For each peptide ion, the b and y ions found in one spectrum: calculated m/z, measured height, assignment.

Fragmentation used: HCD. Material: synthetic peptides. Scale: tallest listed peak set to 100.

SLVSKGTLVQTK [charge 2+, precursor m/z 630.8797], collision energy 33
147.113/21 y1;
201.123/100 b2;
248.160/38 y2;
300.192/28 b3;
376.219/18 y3;
387.224/8 b4;
437.771/11 y8²⁺;
475.287/19 y4;
481.287/32 y9²⁺;
530.822/32 y10²⁺;
572.340/4 b6;
587.364/13 y11²⁺;
588.372/9 y5;
673.388/4 b7;
689.419/11 y6;
746.441/89 y7;
786.472/10 b8;
874.536/36 y8;
885.540/14 b9;
961.568/87 y9;
1013.599/7 b10;
1060.636/26 y10

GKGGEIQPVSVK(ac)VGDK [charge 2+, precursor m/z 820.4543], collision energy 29
147.113/7 y1;
186.124/13 b2;
262.140/3 y2;
300.167/3 b4;
319.161/18 y3;
418.230/14 y4;
429.209/15 b5;
542.293/19 b6;
588.335/20 y5;
670.352/28 b7;
687.404/3 y6;
774.436/15 y7;
791.944/3 y15²⁺;
866.473/4 b9;
873.504/3 y8;
953.505/2 b10;
970.557/100 y9;
1052.573/8 b11;
1098.615/18 y10;
1211.699/16 y11;
1222.679/9 b12;
1321.747/8 b13;
1454.785/11 y14

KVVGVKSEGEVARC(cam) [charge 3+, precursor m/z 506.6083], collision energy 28
179.048/3 y1;
228.171/13 b2;
253.131/2 y4²⁺;
327.239/9 b3;
335.150/3 y2;
349.732/2 b7²⁺;
384.261/3 b4;
406.187/15 y3;
414.253/3 b8²⁺;
454.201/1 y8²⁺;
483.329/10 b5;
505.255/16 y4;
507.285/60 b10²⁺;
518.248/18 y9²⁺;
556.819/3 b11²⁺;
567.782/4 y10²⁺;
596.293/29 y11²⁺;
611.424/3 b6;
634.298/4 y5;
645.827/100 y12²⁺;
691.319/18 y6;
695.361/47 y13²⁺;
820.362/5 y7;
907.394/14 y8;
1035.489/3 y9;
1191.579/1 y11